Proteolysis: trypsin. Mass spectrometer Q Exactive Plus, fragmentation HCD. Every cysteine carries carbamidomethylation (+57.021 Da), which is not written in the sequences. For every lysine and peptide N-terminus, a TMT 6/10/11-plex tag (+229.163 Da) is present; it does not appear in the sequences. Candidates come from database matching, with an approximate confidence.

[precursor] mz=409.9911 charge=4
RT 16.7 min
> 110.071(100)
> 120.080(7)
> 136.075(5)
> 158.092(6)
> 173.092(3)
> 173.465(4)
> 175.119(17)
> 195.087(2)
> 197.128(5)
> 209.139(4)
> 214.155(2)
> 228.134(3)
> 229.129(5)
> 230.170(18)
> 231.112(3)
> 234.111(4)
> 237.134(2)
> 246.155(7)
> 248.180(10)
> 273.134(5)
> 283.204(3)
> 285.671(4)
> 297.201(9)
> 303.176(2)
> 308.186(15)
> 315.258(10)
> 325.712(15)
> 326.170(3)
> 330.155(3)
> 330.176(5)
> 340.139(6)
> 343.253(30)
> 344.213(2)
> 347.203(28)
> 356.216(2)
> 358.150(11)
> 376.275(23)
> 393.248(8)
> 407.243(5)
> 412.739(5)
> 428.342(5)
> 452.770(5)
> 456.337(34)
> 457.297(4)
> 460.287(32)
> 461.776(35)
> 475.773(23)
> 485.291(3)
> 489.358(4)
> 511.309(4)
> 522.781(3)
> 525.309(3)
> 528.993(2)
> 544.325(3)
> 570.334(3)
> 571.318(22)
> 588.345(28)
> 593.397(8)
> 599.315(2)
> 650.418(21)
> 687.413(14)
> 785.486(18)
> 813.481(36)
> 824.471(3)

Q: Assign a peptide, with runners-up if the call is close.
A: LLHGYHVQITAR [very strong, 99%]

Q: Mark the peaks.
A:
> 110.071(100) immonium H
> 120.080(7) ?
> 136.075(5) immonium Y
> 158.092(6) y1-NH3
> 173.092(3) int TA
> 173.465(4) ?
> 175.119(17) y1
> 195.087(2) int HG
> 197.128(5) ?
> 209.139(4) int HV-CO
> 214.155(2) ?
> 228.134(3) int VQ
> 229.129(5) y2-NH3
> 230.170(18) tag ion
> 231.112(3) ?
> 234.111(4) ?
> 237.134(2) int HV
> 246.155(7) y2
> 248.180(10) ?
> 273.134(5) ?
> 283.204(3) ?
> 285.671(4) y5-H2O²⁺
> 297.201(9) b3²⁺
> 303.176(2) ?
> 308.186(15) ?
> 315.258(10) a1
> 325.712(15) b4²⁺
> 326.170(3) ?
> 330.155(3) ?
> 330.176(5) y3-NH3
> 340.139(6) ?
> 343.253(30) b1
> 344.213(2) y6²⁺
> 347.203(28) y3
> 356.216(2) ?
> 358.150(11) int HGY
> 376.275(23) ?
> 393.248(8) ?
> 407.243(5) b5²⁺
> 412.739(5) y7²⁺
> 428.342(5) a2
> 452.770(5) ?
> 456.337(34) b2
> 457.297(4) ?
> 460.287(32) y4
> 461.776(35) ?
> 475.773(23) b6²⁺
> 485.291(3) ?
> 489.358(4) ?
> 511.309(4) ?
> 522.781(3) y9²⁺
> 525.309(3) b7²⁺
> 528.993(2) ?
> 544.325(3) ?
> 570.334(3) y5-H2O
> 571.318(22) y5-NH3
> 588.345(28) y5
> 593.397(8) b3
> 599.315(2) ?
> 650.418(21) b4
> 687.413(14) y6
> 785.486(18) a5
> 813.481(36) b5
> 824.471(3) y7